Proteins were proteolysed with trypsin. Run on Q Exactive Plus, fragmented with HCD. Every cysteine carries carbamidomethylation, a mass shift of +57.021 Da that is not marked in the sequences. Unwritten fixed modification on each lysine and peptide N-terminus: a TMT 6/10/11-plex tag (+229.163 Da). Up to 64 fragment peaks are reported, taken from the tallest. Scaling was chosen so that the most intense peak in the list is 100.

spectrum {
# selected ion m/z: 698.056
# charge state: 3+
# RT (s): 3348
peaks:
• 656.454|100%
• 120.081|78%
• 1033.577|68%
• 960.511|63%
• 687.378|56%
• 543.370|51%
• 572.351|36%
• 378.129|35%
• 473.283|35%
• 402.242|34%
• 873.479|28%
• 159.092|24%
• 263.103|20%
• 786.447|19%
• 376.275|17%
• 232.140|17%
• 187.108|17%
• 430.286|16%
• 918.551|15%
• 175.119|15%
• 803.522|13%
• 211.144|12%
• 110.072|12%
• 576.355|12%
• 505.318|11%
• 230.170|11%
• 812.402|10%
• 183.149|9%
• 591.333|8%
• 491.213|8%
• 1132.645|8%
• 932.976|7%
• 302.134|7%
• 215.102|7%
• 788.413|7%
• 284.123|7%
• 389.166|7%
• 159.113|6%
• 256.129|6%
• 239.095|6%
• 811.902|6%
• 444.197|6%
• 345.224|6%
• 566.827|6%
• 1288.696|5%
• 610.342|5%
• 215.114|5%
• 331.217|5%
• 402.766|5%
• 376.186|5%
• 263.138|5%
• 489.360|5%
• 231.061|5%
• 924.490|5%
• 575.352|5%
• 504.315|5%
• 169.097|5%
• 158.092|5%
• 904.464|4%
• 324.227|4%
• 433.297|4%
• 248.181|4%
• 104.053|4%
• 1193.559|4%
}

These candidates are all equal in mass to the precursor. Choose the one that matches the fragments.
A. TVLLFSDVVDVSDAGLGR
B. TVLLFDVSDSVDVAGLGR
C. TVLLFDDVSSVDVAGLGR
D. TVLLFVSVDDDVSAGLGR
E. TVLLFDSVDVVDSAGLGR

C
The counts of b and y ions that match are 10 for A, 15 for B, 18 for C, 10 for D and 12 for E.

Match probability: 99%
Annotated peaks: Imm-F = 120.081, y1-NH3 = 158.092, internal-VS-CO = 159.113, internal-VS-H2O = 169.097, y1 = 175.119, internal-VS = 187.108, internal-DV = 215.102, y2-NH3 = 215.114, intact tag = 230.170, internal-DD = 231.061, y2 = 232.140, internal-FD = 263.103, internal-DVS-H2O = 284.123, internal-DVS = 302.134, b1 = 331.217, y3 = 345.224, internal-LFD = 376.186, internal-FDD = 378.129, internal-DVSS = 389.166, y4 = 402.242, b2 = 430.286, y5 = 473.283, internal-LFDD = 491.213, b3 = 543.370, y6 = 572.351, b4 = 656.454, y7 = 687.378, y8 = 786.447, b5 = 803.522, y9 = 873.479, b6 = 918.551, y10 = 960.511, b7 = 1033.577, b8 = 1132.645, b10-H2O = 1288.696